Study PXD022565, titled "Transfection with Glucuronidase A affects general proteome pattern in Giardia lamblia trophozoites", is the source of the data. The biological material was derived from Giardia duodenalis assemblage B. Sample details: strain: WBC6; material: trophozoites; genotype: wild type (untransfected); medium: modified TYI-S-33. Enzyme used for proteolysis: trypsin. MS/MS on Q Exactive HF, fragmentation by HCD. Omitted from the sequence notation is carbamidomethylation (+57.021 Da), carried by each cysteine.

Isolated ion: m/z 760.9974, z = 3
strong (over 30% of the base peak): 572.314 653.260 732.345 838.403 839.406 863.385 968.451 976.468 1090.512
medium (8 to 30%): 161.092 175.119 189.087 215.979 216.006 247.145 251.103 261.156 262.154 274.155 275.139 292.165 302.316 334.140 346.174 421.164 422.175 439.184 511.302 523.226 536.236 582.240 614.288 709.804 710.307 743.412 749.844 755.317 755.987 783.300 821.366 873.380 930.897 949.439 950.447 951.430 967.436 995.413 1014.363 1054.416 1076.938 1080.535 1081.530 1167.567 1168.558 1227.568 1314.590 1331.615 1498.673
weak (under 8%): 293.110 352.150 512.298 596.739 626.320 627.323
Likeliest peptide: KYEDSCPSSHNIMCPNVSR (0.99)
Mods: only the fixed ones
Precursor error: -0.8 ppm
Share of listed intensity explained: 53%
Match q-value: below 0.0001
Protein: Eukaryotic translation initiation factor 5A (QR46_3766, A0A132NQC6)
Marked peaks: 175.119 is y1, 262.154 is y2, 572.314 is y5, 732.345 is y6, 863.385 is y7, 976.468 is y8, 1090.512 is y9, 1227.568 is y10, 614.288 is y10++, 1314.590 is y11, 1498.673 is y13, 749.844 is y13++, 873.380 is y15++, 930.897 is y16++, 995.413 is y17++, 1076.938 is y18++, 292.165 is b2, 536.236 is b4, 783.300 is b6, 1054.416 is b9, 653.260 is b11++, 709.804 is b12++, 274.155 is b2-H2O, 275.139 is b2-NH3, 755.317 is parent-NH3+++, 293.110 is int YE, 523.226 is int PSSHN, 710.307 is b12++ isotope
Probable second peptide in the scan: STYSIEPDDHINK (2+, m/z 759.86): 189.087 is b2, 261.156 is y2, 352.150 is b3, 439.184 is b4, 511.302 is y4, 838.403 is y7, 1080.535 is y9, 1167.567 is y10